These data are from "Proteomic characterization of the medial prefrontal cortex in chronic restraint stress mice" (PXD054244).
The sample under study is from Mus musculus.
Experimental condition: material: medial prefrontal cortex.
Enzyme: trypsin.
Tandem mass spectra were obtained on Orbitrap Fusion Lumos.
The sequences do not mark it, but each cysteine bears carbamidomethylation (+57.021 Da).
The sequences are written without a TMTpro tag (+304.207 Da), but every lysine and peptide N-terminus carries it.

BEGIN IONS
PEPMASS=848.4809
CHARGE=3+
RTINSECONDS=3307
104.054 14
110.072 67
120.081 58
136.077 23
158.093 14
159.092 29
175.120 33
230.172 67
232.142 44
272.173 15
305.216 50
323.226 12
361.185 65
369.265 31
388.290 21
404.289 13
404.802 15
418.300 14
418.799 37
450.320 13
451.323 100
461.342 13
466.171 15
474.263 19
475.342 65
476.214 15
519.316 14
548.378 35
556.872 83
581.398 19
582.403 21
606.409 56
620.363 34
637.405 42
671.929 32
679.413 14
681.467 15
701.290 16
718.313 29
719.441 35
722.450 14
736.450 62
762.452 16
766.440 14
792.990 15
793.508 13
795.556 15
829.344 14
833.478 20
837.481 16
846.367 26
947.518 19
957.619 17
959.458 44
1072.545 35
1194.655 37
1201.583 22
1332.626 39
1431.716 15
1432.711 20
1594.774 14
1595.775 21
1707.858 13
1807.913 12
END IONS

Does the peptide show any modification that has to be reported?
Negative.

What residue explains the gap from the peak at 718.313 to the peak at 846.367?
They sit 128.054 apart, and that matches glutamine (Q) (residue mass 128.059).

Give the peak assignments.
y1 +R	175.120
y2 +G	232.142
y3 +E	361.185
y4 +D	476.214
y6 +NQ	718.313
y7 +Q	846.367
y8 +L	959.458
y9 +L	1072.545
y10 +E	1201.583
y11 +M	1332.626
y12 +V	1431.716
y13 +Y	1594.774
y14 +L	1707.858
b1 2+ +K	369.265
b2 2+ +V	418.799
b3 2+ +L	475.342
b4 2+ +Y	556.872
b5 2+ +V	606.409
b6 2+ +M	671.929
b7 2+ +E	736.450
b8 2+ +L	792.990
y1-NH3	158.093
y6-NH3	701.290
y7-NH3	829.344
immonium M	104.054
immonium Y	136.077
tag ion	305.216
y12 M+1	1432.711
y13 M+1	1595.775

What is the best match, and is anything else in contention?
KVLYVMELLQNQDEGR (high, 99%)

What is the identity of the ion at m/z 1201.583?
The peak at m/z 1201.583 is y10: the last 10 residues (ELLQNQDEGR), charge 1+.

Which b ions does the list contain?
b1, b2, b3, b4, b5, b6, b7 and b8.

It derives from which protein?
Enhancer of mRNA-decapping protein 4 (Edc4, Q3UJB9), residues 429 to 444.

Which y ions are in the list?
y1, y2, y3, y4, y6, y7, y8, y9, y10, y11, y12, y13 and y14.